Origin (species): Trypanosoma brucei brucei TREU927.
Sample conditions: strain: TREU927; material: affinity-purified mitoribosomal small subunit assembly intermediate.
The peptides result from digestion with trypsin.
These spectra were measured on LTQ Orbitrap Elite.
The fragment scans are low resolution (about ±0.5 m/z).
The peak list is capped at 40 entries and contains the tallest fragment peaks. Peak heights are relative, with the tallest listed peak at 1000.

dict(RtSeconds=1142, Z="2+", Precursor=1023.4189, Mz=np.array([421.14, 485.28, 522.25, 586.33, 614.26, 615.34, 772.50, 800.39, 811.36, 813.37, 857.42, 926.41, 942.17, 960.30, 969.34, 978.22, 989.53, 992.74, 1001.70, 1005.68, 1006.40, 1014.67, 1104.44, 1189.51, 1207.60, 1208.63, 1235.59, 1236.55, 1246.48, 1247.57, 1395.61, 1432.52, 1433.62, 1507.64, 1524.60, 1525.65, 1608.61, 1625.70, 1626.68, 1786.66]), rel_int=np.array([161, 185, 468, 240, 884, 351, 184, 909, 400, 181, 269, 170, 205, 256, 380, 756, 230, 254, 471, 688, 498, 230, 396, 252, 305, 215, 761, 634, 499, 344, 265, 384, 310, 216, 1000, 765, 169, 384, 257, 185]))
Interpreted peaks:
421.14 → y_3+
522.25 → y_4+
811.36 → y_6+
1189.51 → y_9+
1246.48 → y_10+
1432.52 → y_11+
485.28 → b_4+
614.26 → b_5+
800.39 → b_6+
857.42 → b_7+
1104.44 → b_9+
1235.59 → b_10+
1395.61 → b_11+
1524.60 → b_12+
1625.70 → b_13+
813.37 → b_13++
1507.64 → b_12-NH3+
1608.61 → b_13-NH3+
586.33 → a_5+
989.53 → a_8+
772.50 → a_6+ or y_12-H2O++
1014.67 → precursor-H2O++
615.34 → b_5+ M+1
1236.55 → b_10+ M+1
1247.57 → y_10+ M+1
1433.62 → y_11+ M+1
1525.65 → b_12+ M+1
1626.68 → b_13+ M+1
Rank 1: RTVQEWGC(cam)SMC(cam)ETC(cam)NK - high
Theoretical neutral mass: 2044.8223 Da; Bond coverage: 9 of 15; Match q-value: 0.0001; Source protein: Fe2OG dioxygenase domain-containing protein (Tb11.01.2740, Q383I2); Location: 315-330; Taxon: Trypanosoma brucei